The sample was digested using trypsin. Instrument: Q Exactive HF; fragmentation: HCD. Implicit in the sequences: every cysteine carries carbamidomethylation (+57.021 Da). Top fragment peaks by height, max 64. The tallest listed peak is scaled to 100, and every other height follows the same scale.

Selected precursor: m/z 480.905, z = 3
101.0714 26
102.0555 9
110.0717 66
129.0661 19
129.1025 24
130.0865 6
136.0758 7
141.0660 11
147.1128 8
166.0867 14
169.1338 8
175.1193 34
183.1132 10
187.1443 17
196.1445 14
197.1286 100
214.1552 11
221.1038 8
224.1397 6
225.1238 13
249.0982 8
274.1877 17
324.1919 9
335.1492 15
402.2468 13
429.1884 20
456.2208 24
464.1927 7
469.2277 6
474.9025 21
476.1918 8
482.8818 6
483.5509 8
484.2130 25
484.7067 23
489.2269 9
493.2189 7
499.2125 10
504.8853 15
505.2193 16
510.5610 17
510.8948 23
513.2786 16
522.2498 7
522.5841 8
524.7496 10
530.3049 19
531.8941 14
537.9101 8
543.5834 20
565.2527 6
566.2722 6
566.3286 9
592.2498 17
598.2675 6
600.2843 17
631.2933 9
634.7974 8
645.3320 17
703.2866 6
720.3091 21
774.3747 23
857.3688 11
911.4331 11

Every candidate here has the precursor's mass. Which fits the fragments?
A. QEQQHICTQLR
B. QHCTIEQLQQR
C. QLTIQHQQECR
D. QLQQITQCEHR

Final answer: C, QLTIQHQQECR.

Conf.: 99%
Fragment annotation: 175.1193 [y1], 335.1492 [y2], 464.1927 [y3], 592.2498 [y4], 720.3091 [y5], 857.3688 [y6], 429.1884 [y6++], 493.2189 [y7++], 600.2843 [y9++], 703.2866 [y5-NH3], 484.2130 [y7-H2O++], 484.7067 [y7-NH3++], 224.1397 [b2-H2O], 225.1238 [b2-NH3], 566.3286 [b5-H2O], 101.0714 [a1], 214.1552 [a2], 474.9025 [p-H2O+++], 102.0555 [immonium E], 110.0717 [immonium H]